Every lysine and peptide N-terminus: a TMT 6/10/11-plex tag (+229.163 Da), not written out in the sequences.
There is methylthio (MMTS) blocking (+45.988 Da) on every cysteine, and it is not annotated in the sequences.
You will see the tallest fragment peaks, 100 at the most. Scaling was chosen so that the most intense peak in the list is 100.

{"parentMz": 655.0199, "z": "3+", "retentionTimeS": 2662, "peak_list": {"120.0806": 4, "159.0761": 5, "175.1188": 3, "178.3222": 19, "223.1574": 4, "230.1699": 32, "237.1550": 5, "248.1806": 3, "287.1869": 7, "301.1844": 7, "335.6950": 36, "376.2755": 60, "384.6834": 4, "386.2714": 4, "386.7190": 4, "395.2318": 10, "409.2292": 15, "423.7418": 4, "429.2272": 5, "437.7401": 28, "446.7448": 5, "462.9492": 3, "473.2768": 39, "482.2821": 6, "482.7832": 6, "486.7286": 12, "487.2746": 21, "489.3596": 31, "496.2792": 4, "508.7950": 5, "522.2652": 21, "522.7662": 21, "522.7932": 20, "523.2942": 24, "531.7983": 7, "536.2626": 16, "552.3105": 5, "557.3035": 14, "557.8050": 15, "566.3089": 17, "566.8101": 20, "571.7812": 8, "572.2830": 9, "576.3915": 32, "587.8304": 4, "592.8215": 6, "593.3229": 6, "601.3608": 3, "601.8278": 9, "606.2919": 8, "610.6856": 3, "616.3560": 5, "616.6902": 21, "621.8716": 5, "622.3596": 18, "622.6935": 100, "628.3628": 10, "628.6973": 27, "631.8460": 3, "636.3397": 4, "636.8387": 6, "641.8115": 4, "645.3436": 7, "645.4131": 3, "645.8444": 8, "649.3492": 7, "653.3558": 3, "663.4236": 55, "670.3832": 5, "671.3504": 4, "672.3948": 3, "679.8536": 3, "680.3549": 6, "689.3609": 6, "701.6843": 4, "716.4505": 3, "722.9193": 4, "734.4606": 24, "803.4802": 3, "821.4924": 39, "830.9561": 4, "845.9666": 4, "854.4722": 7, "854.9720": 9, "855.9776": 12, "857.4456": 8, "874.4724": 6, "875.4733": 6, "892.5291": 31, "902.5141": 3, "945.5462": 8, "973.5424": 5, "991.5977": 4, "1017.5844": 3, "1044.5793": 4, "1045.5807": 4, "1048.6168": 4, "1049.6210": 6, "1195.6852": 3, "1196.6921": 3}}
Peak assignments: imm F (120.0806), AS internal (159.0761), cleaved tag (230.1699), b2 2+ (237.1550), b3 2+ (301.1844), b4-H3PO4 2+ (335.6950), y1 (376.2755), b4 2+ (384.6834), b1 (386.2714), b5-H3PO4 2+ (409.2292), b6-H3PO4 2+ (437.7401), b6 2+ (486.7286), b7-H3PO4 2+ (487.2746), y2 (489.3596), b8-H3PO4 2+ (522.7932), b8-H3PO4 2+ M+1 (523.2942), b7 2+ (536.2626), b9-H3PO4 2+ (566.3089), b9-H3PO4 2+ M+1 (566.8101), b8 2+ (571.7812), b8 2+ M+1 (572.2830), y3 (576.3915), b3 (601.3608), b10-H3PO4 2+ (601.8278), b9-H2O 2+ (606.2919), precursor-H3PO4 3+ (622.3596), b10-H2O 2+ (641.8115), b11-H3PO4 2+ (645.3436), y4-H2O (645.4131), b11-H3PO4 2+ M+1 (645.8444), precursor-NH3 3+ (649.3492), y4 (663.4236), b4-H3PO4 (670.3832), y5-H2O (716.4505), y5 (734.4606), y6-H2O (803.4802), y6 (821.4924), b6-H3PO4 (874.4724), b6-H3PO4 M+1 (875.4733), y7 (892.5291), b7-H3PO4 (973.5424), y8 (991.5977), b8-H3PO4 (1044.5793), b8-H3PO4 M+1 (1045.5807), y9 (1048.6168), y10 (1195.6852), y10 M+1 (1196.6921)
Likeliest peptide: RSQS(+79.97)FGVASASSIK
P(correct): 99%
Modifications: phosphorylation on S4
Chemical formula: C76[13C]8H142N21[15N]2O28P
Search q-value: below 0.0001
From protein: Smoothelin-like protein 2 (Smtnl2, Q8CI12)
Residues: 336-349
Species: Mus musculus

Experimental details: Origin (species): Mus musculus. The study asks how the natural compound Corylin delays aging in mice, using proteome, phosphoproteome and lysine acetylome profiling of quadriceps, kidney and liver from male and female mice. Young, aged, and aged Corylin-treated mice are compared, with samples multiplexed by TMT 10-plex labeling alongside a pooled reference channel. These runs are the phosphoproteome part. Recorded for this sample: strain: C57BL/6J; material: quadriceps muscle; extract: TiO2 phosphopeptide enrichment (acetyl-lysine flow-through); sex: male; mixed groups: young, aged, aged + Corylin, pooled reference. Digestion enzyme: trypsin. MS used: Orbitrap Fusion Lumos.